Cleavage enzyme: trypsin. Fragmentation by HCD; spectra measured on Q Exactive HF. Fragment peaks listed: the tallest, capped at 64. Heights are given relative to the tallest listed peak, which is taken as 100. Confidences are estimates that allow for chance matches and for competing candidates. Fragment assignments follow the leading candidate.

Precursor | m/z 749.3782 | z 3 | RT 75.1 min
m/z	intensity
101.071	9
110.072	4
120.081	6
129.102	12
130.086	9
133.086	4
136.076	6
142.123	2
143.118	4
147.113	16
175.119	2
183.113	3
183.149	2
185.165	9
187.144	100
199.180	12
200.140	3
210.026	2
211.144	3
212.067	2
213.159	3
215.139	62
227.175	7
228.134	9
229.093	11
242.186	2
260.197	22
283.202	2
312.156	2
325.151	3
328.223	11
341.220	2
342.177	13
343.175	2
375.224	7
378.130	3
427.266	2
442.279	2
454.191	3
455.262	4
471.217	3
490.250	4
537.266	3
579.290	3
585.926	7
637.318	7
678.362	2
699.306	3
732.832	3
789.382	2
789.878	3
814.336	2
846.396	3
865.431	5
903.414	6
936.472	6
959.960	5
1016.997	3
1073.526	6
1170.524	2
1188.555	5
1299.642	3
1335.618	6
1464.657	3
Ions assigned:
y1 +K	147.113
y2 +L	260.197
y3 +D	375.224
y4 +D	490.250
y5 +F	637.318
y7 +DI	865.431
y8 +A	936.472
y9 +H	1073.526
y9 2+	537.266
y10 +D	1188.555
y11 +F	1335.618
y12 +E	1464.657
y12 2+	732.832
y13 2+ +L	789.382
y14 2+ +N	846.396
y15 2+ +N	903.414
y16 2+ +L	959.960
b2 +TL	215.139
b3 +I	328.223
y1-H2O	129.102
y1-NH3	130.086
y2-H2O	242.186
a2	187.144
internal-LI-CO	199.180
internal-LN-CO	200.140
internal-LI	227.175
internal-LN	228.134
internal-NN	229.093
internal-ILN	341.220
internal-LNN	342.177
internal-FDD	378.130
internal-ILNN	455.262
internal-NNLE	471.217
imm. H	110.072
imm. F	120.081
y13 2+ isotope	789.878
Candidates:
* TLILNNLEFDHADIFDDLK, highly likely
Modified residues: none | Elemental formula: C102H156N24O33 | Precursor mass error: -6.2 ppm | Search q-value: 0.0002 | Precursor neutral mass: 2245.113 Da | Order not shown by the fragments: T1-L2, D13-I14